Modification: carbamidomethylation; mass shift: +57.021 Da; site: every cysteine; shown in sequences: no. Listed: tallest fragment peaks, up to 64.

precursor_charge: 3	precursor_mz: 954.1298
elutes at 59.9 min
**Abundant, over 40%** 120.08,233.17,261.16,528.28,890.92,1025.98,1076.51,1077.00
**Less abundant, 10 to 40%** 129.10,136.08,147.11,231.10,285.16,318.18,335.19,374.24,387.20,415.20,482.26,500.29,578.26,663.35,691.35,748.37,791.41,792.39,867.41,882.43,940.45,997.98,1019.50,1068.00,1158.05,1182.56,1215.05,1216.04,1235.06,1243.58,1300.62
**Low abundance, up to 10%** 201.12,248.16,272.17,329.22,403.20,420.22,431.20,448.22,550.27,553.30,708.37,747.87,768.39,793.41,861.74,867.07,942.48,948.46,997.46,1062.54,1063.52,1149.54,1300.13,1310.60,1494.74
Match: LFLGNYTGNVGNDALQYHNNTAFSTK at M+1
Match confidence: 0.90
Mods: none
Elemental formula: C127H187N35O41
Calculated mass: 2858.3624 Da
Bonds covered: 20 of 25
Assigned peaks: 120.08 (imm F) | 129.10 (y(1)-H2O) | 136.08 (imm Y) | 147.11 (y(1)) | 233.17 (a(2)) | 248.16 (y(2)) | 261.16 (b(2)) | 285.16 (int LGN) | 318.18 (int FLG) | 335.19 (y(3)) | 374.24 (b(3)) | 448.22 (int LGNY) | 482.26 (y(4)) | 528.28 (b(5)-NH3) | 553.30 (y(5)) | 691.35 (b(6)-NH3) | 708.37 (b(6)) | 747.87 (y(13)++) | 748.37 (y(13)++ isotope) | 768.39 (y(7)) | 791.41 (b(7)-H2O) | 792.39 (b(7)-NH3) | 882.43 (y(8)) | 890.92 (y(16)++) | 940.45 (y(17)++) | 997.46 (y(18)++) | 1019.50 (y(9)) | 1025.98 (y(19)++) | 1062.54 (b(10)-NH3) | 1068.00 (y(20)-NH3++) | 1076.51 (y(20)++) | 1077.00 (y(20)++ isotope) | 1149.54 (y(21)-NH3++) | 1158.05 (y(21)++) | 1182.56 (y(10)) | 1215.05 (y(22)++) | 1235.06 (y(23)-NH3++) | 1243.58 (y(23)++) | 1300.13 (y(24)++) | 1300.62 (y(24)++ isotope) | 1310.60 (y(11)) | 1494.74 (y(13))

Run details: The sample under study is from Homo sapiens. The proteins underwent trypsin digestion. The experiment used HCD for fragmentation.